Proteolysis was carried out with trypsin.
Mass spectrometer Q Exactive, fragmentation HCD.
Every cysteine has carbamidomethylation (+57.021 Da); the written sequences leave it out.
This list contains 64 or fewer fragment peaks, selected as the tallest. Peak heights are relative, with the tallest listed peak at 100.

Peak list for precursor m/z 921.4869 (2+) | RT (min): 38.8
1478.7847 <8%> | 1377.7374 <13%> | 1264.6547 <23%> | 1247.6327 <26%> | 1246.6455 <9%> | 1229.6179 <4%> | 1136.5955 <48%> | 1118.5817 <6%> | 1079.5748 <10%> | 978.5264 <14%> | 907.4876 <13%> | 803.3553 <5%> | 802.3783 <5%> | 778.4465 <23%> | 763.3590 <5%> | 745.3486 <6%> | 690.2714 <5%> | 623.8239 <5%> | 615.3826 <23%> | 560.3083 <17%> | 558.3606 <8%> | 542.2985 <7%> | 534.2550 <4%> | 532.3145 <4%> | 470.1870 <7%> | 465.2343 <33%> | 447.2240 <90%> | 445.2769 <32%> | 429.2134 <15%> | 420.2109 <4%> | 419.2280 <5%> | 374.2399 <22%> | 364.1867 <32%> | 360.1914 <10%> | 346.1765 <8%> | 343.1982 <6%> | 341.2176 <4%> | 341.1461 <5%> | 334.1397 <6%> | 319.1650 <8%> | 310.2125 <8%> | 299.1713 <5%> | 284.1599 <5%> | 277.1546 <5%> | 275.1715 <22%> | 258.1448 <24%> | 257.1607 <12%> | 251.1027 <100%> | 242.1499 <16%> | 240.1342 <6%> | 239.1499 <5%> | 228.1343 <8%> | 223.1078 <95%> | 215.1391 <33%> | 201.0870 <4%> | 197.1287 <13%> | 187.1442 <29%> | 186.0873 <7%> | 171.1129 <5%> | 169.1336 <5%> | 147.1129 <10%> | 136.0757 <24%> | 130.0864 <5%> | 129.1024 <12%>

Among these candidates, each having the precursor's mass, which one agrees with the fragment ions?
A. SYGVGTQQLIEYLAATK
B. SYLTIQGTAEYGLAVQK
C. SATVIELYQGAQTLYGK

SYLTIQGTAEYGLAVQK (B).

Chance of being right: 99%
Marked peaks: 129.1024 y1-H2O, 130.0864 y1-NH3, 136.0757 imm. Y, 147.1129 y1, 171.1129 internal GL, 186.0873 internal QG, 187.1442 internal LT-CO, 197.1287 internal LT-H2O, 201.0870 internal AE, 215.1391 internal LT, 223.1078 a2, 228.1343 internal VQ, 242.1499 internal IQ, 251.1027 b2, 257.1607 y2-H2O, 258.1448 y2-NH3, 275.1715 y2, 277.1546 internal YL, 299.1713 internal IQG, 341.2176 internal GLAV, 343.1982 internal TIQ, 346.1765 b3-H2O, 364.1867 b3, 374.2399 y3, 445.2769 y4, 447.2240 b4-H2O, 465.2343 b4, 558.3606 y5, 560.3083 b5-H2O, 615.3826 y6, 623.8239 y12-H2O 2+, 778.4465 y7, 907.4876 y8, 978.5264 y9, 1079.5748 y10, 1118.5817 y11-H2O, 1136.5955 y11, 1246.6455 y12-H2O, 1247.6327 y12-NH3, 1264.6547 y12, 1377.7374 y13, 1478.7847 y14